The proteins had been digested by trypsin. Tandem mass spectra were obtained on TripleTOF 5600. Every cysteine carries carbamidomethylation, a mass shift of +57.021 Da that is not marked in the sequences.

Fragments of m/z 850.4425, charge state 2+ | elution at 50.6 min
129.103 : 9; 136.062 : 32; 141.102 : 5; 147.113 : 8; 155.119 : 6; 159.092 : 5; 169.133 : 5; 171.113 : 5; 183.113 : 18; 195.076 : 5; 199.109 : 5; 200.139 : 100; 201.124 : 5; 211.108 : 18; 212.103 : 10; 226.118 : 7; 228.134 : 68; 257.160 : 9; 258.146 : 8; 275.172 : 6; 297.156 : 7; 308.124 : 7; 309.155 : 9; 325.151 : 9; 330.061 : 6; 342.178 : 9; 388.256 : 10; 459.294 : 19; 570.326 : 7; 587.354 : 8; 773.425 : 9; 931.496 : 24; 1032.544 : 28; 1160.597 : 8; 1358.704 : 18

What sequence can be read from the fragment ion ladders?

The 2+ precursor at m/z 850.4425 corresponds to a neutral mass of 1698.870 Da.

The y series is read from the C-terminus and starts from water plus a proton (19.018):
y1 147.113: +128.095 = K
y2 275.172: +128.059 = Q
y3 388.256: +113.084 = L/I
y4 459.294: +71.038 = A
y5 587.354: +128.060 = Q
y6 773.425: +186.071 = W
y8 931.496: +158.071 = tentatively A + S, or G + T, order unknown
y9 1032.544: +101.048 = T
y10 1160.597: +128.053 = Q
y12 1358.704: +198.107 = tentatively P + T, order unknown
End of the y ladder to MH+: 341.17 = an unresolved gap

b ladder, starting at 1.007 for a proton, read from the N-terminus:
b2 228.134: +227.127 = tentatively A + R, or L/I + N, or Q + V, order unknown
b3 342.178: +114.044 = N

So far the sequence reads (227.127 Da)N(198.107 Da)QT(158.071 Da)WQALQK, with masses in place of the unread parts. Any L could be I.

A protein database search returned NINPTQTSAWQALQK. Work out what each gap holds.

227.127 = NI (calculated 227.127)
198.107 = PT (calculated 198.100)
158.071 = SA (calculated 158.069)
The peptide's calculated mass is 1698.869 Da.

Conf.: 0.99
Matched peaks: y1-H2O at 129.103, y1 at 147.113, immonium W at 159.092, internal PT-CO at 171.113, internal PT at 199.109, a2 at 200.139, b2-NH3 at 211.108, internal NP at 212.103, b2 at 228.134, y2-H2O at 257.160, y2-NH3 at 258.146, y2 at 275.172, b3-NH3 at 325.151, b3 at 342.178, y3 at 388.256, y4 at 459.294, y5-NH3 at 570.326, y5 at 587.354, y6 at 773.425, y8 at 931.496, y9 at 1032.544, y10 at 1160.597, y12 at 1358.704